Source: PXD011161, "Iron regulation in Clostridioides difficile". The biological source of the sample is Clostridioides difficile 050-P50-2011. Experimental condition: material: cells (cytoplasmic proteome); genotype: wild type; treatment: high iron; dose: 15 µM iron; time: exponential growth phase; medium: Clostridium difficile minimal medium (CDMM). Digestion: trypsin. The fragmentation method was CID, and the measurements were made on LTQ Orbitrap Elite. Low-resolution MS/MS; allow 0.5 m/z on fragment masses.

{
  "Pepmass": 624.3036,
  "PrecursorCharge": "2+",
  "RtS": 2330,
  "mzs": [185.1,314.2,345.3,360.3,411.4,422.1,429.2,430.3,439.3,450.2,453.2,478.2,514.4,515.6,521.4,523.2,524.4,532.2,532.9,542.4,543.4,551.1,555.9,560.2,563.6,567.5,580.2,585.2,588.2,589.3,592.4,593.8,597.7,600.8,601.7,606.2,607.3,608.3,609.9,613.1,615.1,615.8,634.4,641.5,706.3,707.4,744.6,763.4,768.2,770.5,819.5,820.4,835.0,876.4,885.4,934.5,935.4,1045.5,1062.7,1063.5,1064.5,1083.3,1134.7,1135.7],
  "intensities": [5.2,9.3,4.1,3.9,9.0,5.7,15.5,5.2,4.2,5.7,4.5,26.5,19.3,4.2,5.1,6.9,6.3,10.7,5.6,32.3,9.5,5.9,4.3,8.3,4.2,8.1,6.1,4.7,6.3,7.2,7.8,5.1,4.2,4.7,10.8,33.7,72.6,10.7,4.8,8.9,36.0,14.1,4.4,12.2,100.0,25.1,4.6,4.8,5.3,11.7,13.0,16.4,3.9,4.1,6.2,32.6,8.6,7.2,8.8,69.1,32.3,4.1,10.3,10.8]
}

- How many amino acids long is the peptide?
  11 residues.

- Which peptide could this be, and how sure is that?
  IAEDIVEDESK (very high)

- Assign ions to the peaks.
  - b2, 185.1
- b3, 314.2
- b4-H2O, 411.4
- b4, 429.2
- b4 13C, 430.3
- y4, 478.2
- a5, 514.4
- y9++, 532.2
- b5, 542.4
- b5 13C, 543.4
- y5-H2O, 589.3
- y5, 607.3
- y5 13C, 608.3
- precursor-H2O++, 615.1
- b6, 641.5
- y6, 706.3
- y6 13C, 707.4
- b7, 770.5
- y7, 819.5
- b8, 885.4
- y8, 934.5
- y8 13C, 935.4
- y9-H2O, 1045.5
- y9, 1063.5
- y9 13C, 1064.5
- y10, 1134.7

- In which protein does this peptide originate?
  Oxidative stress glutamate synthase (gltB, A0AB74QB90), residues 55 to 65; number of other genes with the same peptide: 2.

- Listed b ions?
  b2, b3, b4, b5, b6, b7 and b8.

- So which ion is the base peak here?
  The ion y6 accounts for m/z 706.3: the last 6 residues (VEDESK), charge 1+.

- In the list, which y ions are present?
  y4, y5, y6, y7, y8, y9 and y10.